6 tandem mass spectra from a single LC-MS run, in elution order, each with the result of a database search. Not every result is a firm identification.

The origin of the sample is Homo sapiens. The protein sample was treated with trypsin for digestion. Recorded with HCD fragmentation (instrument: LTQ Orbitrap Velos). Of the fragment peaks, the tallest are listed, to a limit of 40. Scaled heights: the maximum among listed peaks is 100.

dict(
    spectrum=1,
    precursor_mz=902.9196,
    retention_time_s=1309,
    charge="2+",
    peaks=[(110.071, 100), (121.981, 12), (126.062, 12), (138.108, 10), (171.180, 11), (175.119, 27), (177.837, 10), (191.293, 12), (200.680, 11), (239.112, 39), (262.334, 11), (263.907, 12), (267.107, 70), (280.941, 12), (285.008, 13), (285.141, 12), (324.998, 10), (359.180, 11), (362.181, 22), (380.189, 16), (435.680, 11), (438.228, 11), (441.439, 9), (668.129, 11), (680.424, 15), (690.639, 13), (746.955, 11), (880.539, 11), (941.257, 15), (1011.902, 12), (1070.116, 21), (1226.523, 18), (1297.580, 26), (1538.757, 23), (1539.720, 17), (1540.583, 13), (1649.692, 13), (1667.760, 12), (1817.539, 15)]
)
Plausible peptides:
* HELQANC[Carbamidomethyl]YEEVKD[Methyl]R (confidence 15%)
* HELQANC[Carbamidomethyl]YE[Methyl]EVKDR (confidence 10%)
* HELQANC[Carbamidomethyl]YEE[Methyl]VKDR (confidence 10%)
Marked peaks for the leading candidate: 175.12 [y1+], 1226.52 [y9+], 1297.58 [y10+], 1538.76 [y12+], 1667.76 [y13+], 267.11 [b2+], 380.19 [b3+], 362.18 [b3-H2O+], 239.11 [a2+], 110.07 [immonium H]

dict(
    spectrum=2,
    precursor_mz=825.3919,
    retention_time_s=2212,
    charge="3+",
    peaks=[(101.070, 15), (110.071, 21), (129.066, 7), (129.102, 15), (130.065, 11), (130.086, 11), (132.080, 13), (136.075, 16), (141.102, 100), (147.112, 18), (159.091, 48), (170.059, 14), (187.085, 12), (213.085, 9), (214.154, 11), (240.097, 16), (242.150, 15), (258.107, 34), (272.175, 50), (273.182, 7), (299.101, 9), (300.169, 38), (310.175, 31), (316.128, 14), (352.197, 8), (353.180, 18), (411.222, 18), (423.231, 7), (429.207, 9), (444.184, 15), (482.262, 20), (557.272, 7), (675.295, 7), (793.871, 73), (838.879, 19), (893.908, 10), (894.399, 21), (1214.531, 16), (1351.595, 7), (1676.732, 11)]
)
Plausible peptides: no reliable match

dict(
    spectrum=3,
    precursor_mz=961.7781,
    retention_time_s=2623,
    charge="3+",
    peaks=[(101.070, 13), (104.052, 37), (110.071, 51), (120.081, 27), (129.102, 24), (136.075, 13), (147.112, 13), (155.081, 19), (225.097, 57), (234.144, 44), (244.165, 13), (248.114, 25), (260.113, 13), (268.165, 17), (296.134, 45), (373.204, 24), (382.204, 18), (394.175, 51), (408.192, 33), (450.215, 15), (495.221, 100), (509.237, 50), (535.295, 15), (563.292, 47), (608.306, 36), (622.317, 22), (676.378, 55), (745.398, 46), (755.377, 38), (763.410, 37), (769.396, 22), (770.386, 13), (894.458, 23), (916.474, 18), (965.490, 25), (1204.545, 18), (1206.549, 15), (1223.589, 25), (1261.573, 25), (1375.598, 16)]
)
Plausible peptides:
* HSAPGLLSMANSGPSTNGC[Propionamide]QFFITC[Carbamidomethyl]SK (confidence 70%)
Marked peaks: 147.11 [y1+], 234.14 [y2+], 394.18 [y3+], 495.22 [y4+], 248.11 [y4++], 608.31 [y5+], 755.38 [y6+], 1204.55 [y9+], 1261.57 [y10+], 1375.60 [y11+], 225.10 [b2+], 296.13 [b3+], 450.22 [b5+], 563.29 [b6+], 676.38 [b7+], 763.41 [b8+], 382.20 [b8++], 894.46 [b9+], 965.49 [b10+], 1223.59 [b13+], 129.10 [y1-H2O+], 745.40 [b8-H2O+], 373.20 [b8-H2O++], 1206.55 [b13-NH3+], 535.30 [a6+], 155.08 [internal PG], 268.17 [internal PGL], 101.07 [immonium Q], 104.05 [immonium M], 110.07 [immonium H], 120.08 [immonium F]

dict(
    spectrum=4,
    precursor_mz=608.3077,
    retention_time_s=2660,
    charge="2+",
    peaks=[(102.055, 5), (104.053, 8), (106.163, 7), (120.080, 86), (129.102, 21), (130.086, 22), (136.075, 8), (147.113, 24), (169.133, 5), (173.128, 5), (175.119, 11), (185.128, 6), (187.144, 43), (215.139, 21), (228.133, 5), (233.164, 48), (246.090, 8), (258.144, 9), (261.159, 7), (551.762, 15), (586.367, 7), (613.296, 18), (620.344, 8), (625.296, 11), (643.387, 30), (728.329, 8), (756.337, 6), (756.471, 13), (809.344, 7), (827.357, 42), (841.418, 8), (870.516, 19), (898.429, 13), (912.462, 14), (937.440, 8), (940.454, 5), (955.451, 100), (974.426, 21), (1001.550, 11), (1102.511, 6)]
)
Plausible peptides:
* IFGGLDMLAEK and a sodium ion in place of a proton (+21.982 Da), position not fixed by the fragments (confidence 90%)
Marked peaks: 147.11 [y1+], 728.33 [y6+], 841.42 [y7+], 898.43 [y8+], 955.45 [y9+], 1102.51 [y10+], 551.76 [y10++], 261.16 [b2+], 625.30 [b6+], 756.34 [b7+], 940.45 [b9+], 129.10 [y1-H2O+], 130.09 [y1-NH3+], 258.14 [y2-H2O+], 937.44 [y9-H2O+], 233.16 [a2+], 912.46 [a9+], 185.13 [internal LA], 228.13 [internal GGL], 102.06 [immonium E], 104.05 [immonium M], 120.08 [immonium F]

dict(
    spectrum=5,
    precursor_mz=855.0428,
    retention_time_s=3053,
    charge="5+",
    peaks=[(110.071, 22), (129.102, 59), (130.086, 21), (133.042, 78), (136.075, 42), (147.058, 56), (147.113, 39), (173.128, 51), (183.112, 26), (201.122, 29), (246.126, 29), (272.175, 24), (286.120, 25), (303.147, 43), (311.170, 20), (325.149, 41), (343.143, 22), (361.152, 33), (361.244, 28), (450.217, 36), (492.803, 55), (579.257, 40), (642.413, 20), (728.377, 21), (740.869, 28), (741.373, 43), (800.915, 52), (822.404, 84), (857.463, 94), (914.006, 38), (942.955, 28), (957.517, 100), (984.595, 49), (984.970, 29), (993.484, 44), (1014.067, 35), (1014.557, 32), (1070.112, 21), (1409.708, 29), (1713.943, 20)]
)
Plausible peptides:
* C[Carbamidomethyl]K[Methyl]FEPPLFHPNVYPSGTVC[Carbamidomethyl]LSILEEDKDWRPAITIK (confidence 40%)
Marked peaks: 147.11 [y1+], 361.24 [y3+], 642.41 [y6+], 984.60 [y8+], 492.80 [y8++], 800.92 [y13++], 857.46 [y14++], 914.01 [y15++], 957.52 [y16++], 1014.07 [y17++], 303.15 [b2+], 450.22 [b3+], 579.26 [b4+], 740.87 [b12++], 822.40 [b13++], 942.96 [b16++], 993.48 [b17++], 129.10 [y1-H2O+], 130.09 [y1-NH3+], 286.12 [b2-NH3+], 984.97 [b17-NH3++], 133.04 [a1+], 173.13 [internal TV-CO], 183.11 [internal TV-H2O], 201.12 [internal TV], 311.17 [internal PNV], 343.14 [internal TVC[Carbamidomethyl]-H2O], 361.15 [internal TVC[Carbamidomethyl]], 110.07 [immonium H], 136.08 [immonium Y], 741.37 [b12++ 13C]

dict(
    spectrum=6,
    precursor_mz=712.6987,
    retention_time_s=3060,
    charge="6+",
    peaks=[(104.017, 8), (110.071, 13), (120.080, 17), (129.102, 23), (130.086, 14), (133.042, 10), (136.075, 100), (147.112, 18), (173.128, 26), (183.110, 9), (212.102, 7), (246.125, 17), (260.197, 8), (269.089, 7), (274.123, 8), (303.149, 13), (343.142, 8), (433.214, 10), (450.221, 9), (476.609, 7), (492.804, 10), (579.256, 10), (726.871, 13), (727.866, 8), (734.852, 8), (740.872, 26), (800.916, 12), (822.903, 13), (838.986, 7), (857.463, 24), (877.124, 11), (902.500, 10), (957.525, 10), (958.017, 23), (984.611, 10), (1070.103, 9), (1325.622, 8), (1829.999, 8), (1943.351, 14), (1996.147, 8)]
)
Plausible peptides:
* C[Carbamidomethyl]K[Methyl]FEPPLFHPNVYPSGTVC[Carbamidomethyl]LSILEEDKDWRPAITIK (confidence 35%)
Marked peaks: 147.11 [y1+], 260.20 [y2+], 984.61 [y8+], 492.80 [y8++], 800.92 [y13++], 857.46 [y14++], 957.53 [y16++], 303.15 [b2+], 450.22 [b3+], 579.26 [b4+], 740.87 [b12++], 129.10 [y1-H2O+], 130.09 [y1-NH3+], 133.04 [a1+], 212.10 [internal PN], 246.13 [internal C[Carbamidomethyl]L-CO], 274.12 [internal C[Carbamidomethyl]L], 110.07 [immonium H], 120.08 [immonium F], 136.08 [immonium Y]